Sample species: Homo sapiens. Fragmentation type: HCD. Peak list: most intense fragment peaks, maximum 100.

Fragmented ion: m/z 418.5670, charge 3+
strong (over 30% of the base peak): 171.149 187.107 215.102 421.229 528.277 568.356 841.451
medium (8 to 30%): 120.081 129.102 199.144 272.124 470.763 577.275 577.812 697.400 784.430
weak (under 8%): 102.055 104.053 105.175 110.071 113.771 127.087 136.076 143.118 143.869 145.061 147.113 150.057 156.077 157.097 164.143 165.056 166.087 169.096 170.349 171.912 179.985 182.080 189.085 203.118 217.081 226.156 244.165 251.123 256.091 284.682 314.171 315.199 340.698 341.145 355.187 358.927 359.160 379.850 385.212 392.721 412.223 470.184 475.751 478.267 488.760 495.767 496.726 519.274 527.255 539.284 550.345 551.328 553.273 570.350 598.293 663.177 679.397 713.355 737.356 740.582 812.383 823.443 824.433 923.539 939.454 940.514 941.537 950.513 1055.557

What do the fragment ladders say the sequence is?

Neutral precursor mass: 1252.679 Da, from m/z 418.5670 at charge 3+.

The y series is read from the C-terminus and starts from water plus a proton (19.018):
y1 147.113: +128.095 = K
y2 244.165: +97.052 = P
y3 315.199: +71.034 = A
y5 568.356: +253.157 = maybe P + R; order not shown
y6 697.400: +129.044 = E
y7 784.430: +87.030 = S
y8 841.451: +57.021 = G
y9 940.514: +99.063 = V
Beyond the last y ion, up to the whole peptide (MH+): 313.17 = a stretch that the mass alone does not identify

We read the b series from the N-terminus, starting from a proton (1.007):
b2 199.144: +198.137 = a mass that would fit V + V
b3 314.171: +115.027 = D

Putting the steps together: [198.137]DVGSE[253.157]APK. This is not a full sequence.

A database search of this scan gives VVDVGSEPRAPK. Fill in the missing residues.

VV accounts for the 198.137 gap (calc. 198.137).
PR accounts for the 253.157 gap (calc. 253.154).
Peptide mass: 1252.678 Da (calculated).

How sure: 99%
Assigned peaks: y1 at 147.113, y2 at 244.165, y3 at 315.199, y5 at 568.356, y5²⁺ at 284.682, y6 at 697.400, y7 at 784.430, y7²⁺ at 392.721, y8 at 841.451, y8²⁺ at 421.229, y9 at 940.514, y9²⁺ at 470.763, y10²⁺ at 528.277, y11²⁺ at 577.812, b2 at 199.144, b3 at 314.171, y1-H2O at 129.102, y2-H2O at 226.156, y5-NH3 at 551.328, y8-H2O at 823.443, y8-H2O²⁺ at 412.223, y10-H2O²⁺ at 519.274, b6-H2O at 539.284, a2 at 171.149, GS internal at 145.061, VG internal at 157.097, AP internal at 169.096, VD-CO internal at 187.107, SE-CO internal at 189.085, VD internal at 215.102, SE internal at 217.081, DVG internal at 272.124, imm E at 102.055